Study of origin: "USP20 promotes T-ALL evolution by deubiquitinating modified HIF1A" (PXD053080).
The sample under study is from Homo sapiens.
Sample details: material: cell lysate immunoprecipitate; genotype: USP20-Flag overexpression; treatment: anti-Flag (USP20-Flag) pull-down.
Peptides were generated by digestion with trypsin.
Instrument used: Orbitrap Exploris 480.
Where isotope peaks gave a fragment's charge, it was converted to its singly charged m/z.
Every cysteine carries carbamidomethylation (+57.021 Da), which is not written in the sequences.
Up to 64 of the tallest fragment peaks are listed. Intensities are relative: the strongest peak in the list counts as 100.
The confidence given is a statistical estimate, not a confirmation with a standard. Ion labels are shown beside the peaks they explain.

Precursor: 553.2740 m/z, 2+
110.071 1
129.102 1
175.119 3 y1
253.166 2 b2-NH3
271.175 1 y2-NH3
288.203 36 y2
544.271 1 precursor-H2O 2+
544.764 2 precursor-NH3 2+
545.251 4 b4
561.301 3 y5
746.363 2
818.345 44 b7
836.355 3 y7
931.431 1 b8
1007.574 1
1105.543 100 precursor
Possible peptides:
1. LRCDSADLR [confident]
PTMs: only the fixed ones; Formula: C43H76N16O16S; Calculated mass: 1104.5346 Da; Cleavages seen: 4 of 8; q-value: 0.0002; From protein: Bcl-2-associated transcription factor 1 (BCLAF1, Q9NYF8); Residues: 686-694; Species: Homo sapiens; Residues the ladder does not order: L1-R2, C3-D4, S5-D7